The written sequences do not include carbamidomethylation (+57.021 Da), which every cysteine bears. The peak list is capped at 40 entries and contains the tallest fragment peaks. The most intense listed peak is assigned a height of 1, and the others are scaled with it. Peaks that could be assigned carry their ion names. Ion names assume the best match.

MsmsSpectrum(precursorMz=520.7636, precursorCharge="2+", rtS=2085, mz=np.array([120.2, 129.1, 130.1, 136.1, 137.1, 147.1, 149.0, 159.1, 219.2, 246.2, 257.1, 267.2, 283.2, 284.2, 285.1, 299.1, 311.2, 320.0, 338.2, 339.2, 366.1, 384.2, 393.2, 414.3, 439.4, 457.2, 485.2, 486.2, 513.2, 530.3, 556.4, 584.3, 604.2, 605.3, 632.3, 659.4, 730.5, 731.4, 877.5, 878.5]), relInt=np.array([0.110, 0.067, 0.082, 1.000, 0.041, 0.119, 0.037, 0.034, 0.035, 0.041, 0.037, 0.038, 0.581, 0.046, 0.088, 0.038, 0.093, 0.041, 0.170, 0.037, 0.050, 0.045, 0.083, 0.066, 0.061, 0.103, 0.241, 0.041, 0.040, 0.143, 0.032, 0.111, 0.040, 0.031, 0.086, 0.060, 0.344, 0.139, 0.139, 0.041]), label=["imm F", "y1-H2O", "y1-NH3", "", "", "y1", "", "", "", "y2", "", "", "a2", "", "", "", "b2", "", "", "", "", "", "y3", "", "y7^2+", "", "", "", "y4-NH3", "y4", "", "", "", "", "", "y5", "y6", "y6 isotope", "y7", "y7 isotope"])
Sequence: YFAEHFVK
Probability: 0.99
Modifications: none | Share of listed intensity explained: 46% | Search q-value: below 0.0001 | Protein match: 6,7-dimethyl-8-ribityllumazine synthase (ribH, A0R6M2) | Residues: 123-130 | Neutral mass: 1039.513 Da | Order not fixed by the main ion series: none

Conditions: In terms of species, the sample is from Mycolicibacterium smegmatis. Conditions of this sample: material: whole cells; medium: Middlebrook 7H9; time: mid-exponential phase (OD600 0.8); genotype: wild type. Digestion of the proteins employed trypsin. Instrument for these spectra: Orbitrap Fusion. Expect fragment mass errors of up to 0.5 m/z.